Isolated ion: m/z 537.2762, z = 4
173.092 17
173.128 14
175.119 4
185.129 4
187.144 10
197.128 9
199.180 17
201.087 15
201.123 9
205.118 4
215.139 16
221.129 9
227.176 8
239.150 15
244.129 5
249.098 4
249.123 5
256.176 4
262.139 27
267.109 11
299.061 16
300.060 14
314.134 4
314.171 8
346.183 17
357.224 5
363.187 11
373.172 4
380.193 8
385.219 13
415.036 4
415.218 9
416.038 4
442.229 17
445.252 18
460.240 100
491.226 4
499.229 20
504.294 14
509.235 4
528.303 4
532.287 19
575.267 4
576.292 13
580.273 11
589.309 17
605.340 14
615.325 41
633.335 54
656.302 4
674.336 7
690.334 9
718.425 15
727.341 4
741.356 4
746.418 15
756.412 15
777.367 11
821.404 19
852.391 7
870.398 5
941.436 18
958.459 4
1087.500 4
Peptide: VREFTLAEIEHFVDPTDK [very high, 99%]
Calculated mass: 2145.0742 Da
Mass error: +0.7 ppm
Explained intensity: 71%
Bond coverage: 13 of 17
Precursor neutral mass: 2145.076 Da
What each peak is: 262.139 (y2) | 363.187 (y3) | 460.240 (y4) | 575.267 (y5) | 674.336 (y6) | 821.404 (y7) | 958.459 (y8) | 1087.500 (y9) | 256.176 (b2) | 385.219 (b3) | 532.287 (b4) | 633.335 (b5) | 746.418 (b6) | 244.129 (y2-H2O) | 173.092 (y3-H2O++) | 442.229 (y4-H2O) | 941.436 (y8-NH3) | 239.150 (b2-NH3) | 615.325 (b5-H2O) | 357.224 (a3) | 504.294 (a4) | 605.340 (a5) | 718.425 (a6) | 185.129 (LA internal) | 187.144 (TL-CO internal) | 197.128 (TL-H2O internal) | 201.087 (AE internal) | 215.139 (TL internal) | 221.129 (FT-CO internal) | 249.098 (EH-H2O internal) | 249.123 (FT internal) | 267.109 (EH internal) | 314.134 (DPT internal) | 314.171 (LAE internal) | 380.193 (IEH internal) | 415.218 (TLAE internal) | 499.229 (HFVD internal) | 509.235 (EIEH internal)

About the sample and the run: Digested with trypsin. MS instrument: Q Exactive.